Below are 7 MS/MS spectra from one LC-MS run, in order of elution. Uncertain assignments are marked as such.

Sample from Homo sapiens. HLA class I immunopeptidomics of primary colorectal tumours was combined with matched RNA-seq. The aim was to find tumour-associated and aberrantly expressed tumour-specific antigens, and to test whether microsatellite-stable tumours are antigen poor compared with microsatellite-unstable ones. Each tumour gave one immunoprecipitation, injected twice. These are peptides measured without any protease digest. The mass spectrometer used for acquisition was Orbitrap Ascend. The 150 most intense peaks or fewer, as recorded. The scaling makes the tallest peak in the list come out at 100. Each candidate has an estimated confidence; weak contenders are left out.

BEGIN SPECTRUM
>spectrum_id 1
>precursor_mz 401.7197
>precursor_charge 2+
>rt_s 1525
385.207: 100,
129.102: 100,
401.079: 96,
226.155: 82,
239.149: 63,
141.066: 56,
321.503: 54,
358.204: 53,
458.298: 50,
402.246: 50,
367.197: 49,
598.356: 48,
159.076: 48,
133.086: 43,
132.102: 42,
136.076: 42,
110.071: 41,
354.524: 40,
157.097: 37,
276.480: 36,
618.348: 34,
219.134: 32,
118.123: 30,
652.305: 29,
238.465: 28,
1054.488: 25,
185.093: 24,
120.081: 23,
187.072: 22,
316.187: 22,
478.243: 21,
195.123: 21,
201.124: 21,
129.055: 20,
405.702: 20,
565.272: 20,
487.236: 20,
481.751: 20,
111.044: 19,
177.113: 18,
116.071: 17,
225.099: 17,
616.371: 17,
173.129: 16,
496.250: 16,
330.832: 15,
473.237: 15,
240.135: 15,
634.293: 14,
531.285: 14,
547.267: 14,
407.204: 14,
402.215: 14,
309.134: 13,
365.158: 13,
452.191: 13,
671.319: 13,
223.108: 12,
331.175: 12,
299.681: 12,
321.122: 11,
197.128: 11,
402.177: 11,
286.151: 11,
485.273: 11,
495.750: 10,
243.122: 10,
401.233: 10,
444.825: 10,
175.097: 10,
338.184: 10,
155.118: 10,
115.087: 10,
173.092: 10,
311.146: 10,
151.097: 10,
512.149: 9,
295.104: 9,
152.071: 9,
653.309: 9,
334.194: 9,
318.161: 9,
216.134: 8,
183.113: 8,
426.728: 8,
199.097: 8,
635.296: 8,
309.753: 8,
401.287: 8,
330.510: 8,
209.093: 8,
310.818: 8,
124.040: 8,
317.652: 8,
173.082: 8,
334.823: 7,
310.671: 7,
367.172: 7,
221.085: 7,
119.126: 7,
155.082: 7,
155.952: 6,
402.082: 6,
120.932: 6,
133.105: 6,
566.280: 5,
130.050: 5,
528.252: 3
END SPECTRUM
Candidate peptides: no peptide assigned

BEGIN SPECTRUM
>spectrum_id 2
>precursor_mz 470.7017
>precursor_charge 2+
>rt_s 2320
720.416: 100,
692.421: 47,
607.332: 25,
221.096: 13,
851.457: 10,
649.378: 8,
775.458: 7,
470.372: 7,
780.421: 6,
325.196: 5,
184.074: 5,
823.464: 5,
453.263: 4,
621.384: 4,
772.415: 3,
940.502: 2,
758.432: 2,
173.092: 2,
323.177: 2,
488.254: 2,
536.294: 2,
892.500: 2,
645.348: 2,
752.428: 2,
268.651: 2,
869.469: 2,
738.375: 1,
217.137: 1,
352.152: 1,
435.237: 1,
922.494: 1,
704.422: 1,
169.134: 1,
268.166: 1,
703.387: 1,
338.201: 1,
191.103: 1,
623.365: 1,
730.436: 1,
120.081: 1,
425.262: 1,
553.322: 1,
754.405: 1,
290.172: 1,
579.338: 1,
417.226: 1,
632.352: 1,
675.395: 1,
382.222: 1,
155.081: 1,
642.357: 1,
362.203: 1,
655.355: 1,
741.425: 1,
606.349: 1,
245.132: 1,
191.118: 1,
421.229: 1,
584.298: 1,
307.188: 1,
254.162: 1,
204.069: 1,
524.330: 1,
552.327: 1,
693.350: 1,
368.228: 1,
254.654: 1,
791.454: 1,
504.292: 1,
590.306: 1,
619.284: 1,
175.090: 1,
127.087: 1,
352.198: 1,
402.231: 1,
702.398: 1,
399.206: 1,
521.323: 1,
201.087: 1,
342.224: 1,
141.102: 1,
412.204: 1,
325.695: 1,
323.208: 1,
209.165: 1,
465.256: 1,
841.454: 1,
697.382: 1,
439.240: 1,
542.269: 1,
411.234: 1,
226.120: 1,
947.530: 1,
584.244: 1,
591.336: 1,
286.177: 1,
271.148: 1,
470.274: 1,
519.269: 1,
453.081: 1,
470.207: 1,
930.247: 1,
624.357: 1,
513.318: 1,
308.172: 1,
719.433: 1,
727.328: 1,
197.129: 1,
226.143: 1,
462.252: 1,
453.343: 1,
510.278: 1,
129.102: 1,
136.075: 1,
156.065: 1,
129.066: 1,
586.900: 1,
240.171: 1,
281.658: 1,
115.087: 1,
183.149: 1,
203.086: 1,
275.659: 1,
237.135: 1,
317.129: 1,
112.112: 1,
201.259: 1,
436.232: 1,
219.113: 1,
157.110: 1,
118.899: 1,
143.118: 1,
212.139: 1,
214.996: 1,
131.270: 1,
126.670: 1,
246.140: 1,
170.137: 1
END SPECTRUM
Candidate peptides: no peptide assigned

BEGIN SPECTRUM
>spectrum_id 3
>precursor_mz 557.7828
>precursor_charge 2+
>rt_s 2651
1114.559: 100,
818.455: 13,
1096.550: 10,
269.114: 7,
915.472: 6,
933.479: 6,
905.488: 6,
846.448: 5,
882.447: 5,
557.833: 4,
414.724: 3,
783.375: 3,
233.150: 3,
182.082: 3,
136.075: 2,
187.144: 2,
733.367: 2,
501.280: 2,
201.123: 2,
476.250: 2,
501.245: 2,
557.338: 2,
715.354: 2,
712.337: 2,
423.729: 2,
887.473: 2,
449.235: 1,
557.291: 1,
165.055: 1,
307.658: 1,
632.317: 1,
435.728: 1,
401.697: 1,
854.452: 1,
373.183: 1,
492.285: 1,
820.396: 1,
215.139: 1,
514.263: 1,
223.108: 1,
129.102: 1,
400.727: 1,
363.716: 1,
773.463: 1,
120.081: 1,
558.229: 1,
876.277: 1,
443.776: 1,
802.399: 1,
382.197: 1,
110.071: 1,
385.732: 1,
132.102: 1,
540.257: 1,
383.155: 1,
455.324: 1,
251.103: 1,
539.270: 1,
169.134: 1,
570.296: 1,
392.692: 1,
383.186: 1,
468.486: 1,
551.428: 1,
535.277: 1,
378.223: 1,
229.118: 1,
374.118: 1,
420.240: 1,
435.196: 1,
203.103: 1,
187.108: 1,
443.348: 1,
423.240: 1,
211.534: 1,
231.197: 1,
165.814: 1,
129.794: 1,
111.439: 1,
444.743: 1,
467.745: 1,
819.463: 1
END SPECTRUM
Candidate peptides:
#1 RSEKMTLSY (prob. 95%)
Annotation: 182.082: y1 | 269.114: y2 | 382.197: y3 | 373.183: b3 | 501.280: b4 | 632.317: b5 | 733.367: b6 | 846.448: b7 | 423.729: b7 2+ | 933.479: b8 | 251.103: y2-H2O | 307.658: b5-H2O 2+ | 715.354: b6-H2O | 414.724: b7-H2O 2+ | 915.472: b8-H2O | 818.455: a7 | 905.488: a8 | 1114.559: precursor | 136.075: Imm-Y | 819.463: a7 isotope

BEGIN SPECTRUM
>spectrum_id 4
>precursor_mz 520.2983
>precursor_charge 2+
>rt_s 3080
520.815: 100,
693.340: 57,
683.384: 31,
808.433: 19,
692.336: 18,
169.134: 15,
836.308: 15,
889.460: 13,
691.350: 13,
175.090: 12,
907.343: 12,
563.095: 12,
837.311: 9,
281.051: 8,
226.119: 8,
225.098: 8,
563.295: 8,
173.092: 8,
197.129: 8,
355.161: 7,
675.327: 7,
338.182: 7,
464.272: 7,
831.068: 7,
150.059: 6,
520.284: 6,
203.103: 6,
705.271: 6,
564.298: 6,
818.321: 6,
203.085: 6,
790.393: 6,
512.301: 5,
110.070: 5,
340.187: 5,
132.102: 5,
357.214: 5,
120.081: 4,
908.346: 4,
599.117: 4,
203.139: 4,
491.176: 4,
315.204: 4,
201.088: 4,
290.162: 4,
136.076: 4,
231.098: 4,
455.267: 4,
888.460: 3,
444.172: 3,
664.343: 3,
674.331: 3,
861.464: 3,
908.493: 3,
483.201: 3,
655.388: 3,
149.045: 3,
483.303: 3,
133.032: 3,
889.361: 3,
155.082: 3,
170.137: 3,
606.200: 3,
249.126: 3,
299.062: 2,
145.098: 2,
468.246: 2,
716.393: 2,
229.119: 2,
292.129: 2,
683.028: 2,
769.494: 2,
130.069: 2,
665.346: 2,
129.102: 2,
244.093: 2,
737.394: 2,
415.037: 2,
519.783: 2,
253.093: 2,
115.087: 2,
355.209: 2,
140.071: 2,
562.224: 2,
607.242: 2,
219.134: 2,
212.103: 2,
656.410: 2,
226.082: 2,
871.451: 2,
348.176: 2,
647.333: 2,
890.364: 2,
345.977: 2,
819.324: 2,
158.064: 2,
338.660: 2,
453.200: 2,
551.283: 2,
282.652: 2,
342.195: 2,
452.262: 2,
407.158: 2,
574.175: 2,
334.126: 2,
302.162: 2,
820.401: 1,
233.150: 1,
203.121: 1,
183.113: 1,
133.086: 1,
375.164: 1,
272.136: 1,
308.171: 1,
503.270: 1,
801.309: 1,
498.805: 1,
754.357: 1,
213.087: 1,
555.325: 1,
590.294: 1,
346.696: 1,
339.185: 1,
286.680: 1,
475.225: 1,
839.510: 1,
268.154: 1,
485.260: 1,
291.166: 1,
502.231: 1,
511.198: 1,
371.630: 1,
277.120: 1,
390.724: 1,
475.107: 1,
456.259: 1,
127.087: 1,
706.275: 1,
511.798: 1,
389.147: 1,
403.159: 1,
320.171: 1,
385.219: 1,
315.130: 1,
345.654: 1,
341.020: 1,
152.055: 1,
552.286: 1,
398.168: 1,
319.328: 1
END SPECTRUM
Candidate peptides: unknown

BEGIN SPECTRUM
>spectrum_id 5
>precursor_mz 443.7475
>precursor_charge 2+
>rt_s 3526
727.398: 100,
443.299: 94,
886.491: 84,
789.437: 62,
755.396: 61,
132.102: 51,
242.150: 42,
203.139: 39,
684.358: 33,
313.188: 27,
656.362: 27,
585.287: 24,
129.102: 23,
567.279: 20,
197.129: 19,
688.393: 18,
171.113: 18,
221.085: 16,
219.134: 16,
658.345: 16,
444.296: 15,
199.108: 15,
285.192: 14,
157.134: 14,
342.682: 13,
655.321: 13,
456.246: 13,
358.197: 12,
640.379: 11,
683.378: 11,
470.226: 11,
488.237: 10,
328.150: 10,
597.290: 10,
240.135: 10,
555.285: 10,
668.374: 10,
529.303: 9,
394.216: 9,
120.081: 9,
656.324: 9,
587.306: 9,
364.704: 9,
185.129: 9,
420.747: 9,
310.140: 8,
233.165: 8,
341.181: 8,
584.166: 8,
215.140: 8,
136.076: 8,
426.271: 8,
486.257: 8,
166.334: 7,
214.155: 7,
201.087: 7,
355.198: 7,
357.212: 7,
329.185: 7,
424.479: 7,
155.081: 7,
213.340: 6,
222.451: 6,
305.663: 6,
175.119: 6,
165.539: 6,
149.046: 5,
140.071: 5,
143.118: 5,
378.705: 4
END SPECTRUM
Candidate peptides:
#1 PTEKEVAL (prob. 98%)
Annotation: 132.102: y1 | 203.139: y2 | 688.393: y6 | 789.437: y7 | 199.108: b2 | 328.150: b3 | 456.246: b4 | 585.287: b5 | 684.358: b6 | 342.682: b6 2+ | 755.396: b7 | 185.129: y2-H2O | 310.140: b3-H2O | 567.279: b5-H2O | 171.113: a2 | 656.362: a6 | 727.398: a7 | 886.491: precursor | 357.212: internal KEV | 486.257: internal EKEV | 488.237: internal TEKE

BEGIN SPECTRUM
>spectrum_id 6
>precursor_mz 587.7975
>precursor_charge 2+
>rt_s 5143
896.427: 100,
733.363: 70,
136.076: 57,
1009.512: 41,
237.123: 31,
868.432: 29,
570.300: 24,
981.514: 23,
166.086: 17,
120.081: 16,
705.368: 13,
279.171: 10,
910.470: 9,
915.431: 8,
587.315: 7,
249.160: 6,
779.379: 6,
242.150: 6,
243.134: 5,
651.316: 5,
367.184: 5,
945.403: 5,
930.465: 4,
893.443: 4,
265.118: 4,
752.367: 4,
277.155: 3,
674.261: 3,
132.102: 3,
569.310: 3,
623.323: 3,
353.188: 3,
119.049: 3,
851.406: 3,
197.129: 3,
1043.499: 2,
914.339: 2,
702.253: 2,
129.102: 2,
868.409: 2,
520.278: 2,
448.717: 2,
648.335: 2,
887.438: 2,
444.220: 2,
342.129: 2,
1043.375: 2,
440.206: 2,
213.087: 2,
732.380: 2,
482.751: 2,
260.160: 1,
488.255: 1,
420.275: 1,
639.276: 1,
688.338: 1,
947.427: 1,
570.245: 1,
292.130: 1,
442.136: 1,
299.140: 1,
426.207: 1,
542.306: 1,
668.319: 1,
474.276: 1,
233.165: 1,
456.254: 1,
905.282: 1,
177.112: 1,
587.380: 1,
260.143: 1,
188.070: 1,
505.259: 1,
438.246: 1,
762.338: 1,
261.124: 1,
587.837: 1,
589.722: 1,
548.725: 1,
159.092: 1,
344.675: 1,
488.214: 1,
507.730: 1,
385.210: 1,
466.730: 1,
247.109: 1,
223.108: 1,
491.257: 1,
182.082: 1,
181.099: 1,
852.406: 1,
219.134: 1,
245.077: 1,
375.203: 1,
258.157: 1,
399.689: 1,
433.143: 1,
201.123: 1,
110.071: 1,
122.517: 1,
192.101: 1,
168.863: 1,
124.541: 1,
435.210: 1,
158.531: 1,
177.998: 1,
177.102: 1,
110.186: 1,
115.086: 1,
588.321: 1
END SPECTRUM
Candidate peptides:
#1 RTPTNYYLF (prob. 90%)
Annotation: 166.086: y1 | 279.171: y2 | 258.157: b2 | 456.254: b4 | 570.300: b5 | 733.363: b6 | 367.184: b6 2+ | 896.427: b7 | 448.717: b7 2+ | 1009.512: b8 | 505.259: b8 2+ | 438.246: b4-H2O | 440.206: b7-NH3 2+ | 542.306: a5 | 705.368: a6 | 868.432: a7 | 981.514: a8 | 249.160: internal YL-CO | 277.155: internal YL | 639.276: internal PTNYY | 752.367: internal PTNYYL | 120.081: Imm-F | 136.076: Imm-Y

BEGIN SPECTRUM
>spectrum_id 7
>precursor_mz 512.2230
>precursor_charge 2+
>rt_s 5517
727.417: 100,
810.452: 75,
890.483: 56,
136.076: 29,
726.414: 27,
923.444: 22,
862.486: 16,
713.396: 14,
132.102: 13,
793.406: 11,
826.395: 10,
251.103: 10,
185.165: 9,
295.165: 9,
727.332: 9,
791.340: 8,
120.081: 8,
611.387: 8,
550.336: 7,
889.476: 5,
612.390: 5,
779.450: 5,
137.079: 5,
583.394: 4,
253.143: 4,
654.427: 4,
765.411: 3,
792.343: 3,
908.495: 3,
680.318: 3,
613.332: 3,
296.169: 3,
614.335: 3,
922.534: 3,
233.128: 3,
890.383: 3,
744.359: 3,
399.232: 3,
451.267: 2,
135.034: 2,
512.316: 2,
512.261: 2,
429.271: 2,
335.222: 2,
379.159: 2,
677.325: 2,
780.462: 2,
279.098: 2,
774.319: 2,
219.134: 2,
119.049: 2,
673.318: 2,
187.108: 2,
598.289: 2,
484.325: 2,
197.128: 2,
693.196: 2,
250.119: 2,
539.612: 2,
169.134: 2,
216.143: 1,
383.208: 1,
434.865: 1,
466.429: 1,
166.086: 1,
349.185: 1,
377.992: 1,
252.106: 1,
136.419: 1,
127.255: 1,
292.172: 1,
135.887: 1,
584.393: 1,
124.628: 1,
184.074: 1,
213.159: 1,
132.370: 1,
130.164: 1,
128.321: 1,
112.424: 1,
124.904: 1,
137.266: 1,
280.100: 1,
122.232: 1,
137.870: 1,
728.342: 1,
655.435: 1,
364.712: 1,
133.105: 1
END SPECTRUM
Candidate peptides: unassigned